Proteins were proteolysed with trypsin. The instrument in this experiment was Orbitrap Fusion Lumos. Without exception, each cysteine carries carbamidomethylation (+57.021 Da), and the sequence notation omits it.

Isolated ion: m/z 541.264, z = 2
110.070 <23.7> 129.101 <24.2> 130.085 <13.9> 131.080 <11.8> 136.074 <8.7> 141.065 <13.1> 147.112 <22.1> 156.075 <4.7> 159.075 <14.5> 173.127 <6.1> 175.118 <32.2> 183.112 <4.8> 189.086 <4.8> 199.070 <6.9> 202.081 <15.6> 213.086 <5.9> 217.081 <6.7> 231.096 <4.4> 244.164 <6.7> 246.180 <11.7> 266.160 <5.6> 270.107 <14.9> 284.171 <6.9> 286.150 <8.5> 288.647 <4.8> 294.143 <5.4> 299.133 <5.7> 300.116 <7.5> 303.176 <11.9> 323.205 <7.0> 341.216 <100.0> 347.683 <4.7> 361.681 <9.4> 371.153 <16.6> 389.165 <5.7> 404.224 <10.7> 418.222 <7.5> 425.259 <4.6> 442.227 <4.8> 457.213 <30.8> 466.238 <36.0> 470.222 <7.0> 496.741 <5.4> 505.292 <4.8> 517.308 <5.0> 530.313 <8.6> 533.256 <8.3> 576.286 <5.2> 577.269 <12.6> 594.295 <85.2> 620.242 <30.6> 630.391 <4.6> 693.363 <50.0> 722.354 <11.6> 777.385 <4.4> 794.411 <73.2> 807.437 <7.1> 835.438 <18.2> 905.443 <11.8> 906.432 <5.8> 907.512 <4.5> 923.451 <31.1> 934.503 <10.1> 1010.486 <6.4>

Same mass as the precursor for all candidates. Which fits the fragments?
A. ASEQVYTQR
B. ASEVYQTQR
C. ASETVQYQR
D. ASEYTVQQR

Selected: C, ASETVQYQR. Match counts for b and y ions: 7 for A, 7 for B, 10 for C and 7 for D.

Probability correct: 0.99
Labelled peaks: 175.12 = y1 +R; 303.18 = y2 +Q; 466.24 = y3 +Y; 594.30 = y4 +Q; 693.36 = y5 +V; 794.41 = y6 +T; 923.45 = y7 +E; 1010.49 = y8 +S; 159.08 = b2 +AS; 389.17 = b4 +ET; 286.15 = y2-NH3; 576.29 = y4-H2O; 577.27 = y4-NH3; 777.39 = y6-NH3; 905.44 = y7-H2O; 906.43 = y7-NH3; 496.74 = y8-H2O^2; 141.07 = b2-H2O; 270.11 = b3-H2O; 371.15 = b4-H2O; 470.22 = b5-H2O; 131.08 = a2; 189.09 = int SE-CO; 199.07 = int SE-H2O; 213.09 = int ET-H2O; 217.08 = int SE; 231.10 = int ET; 136.07 = Imm-Y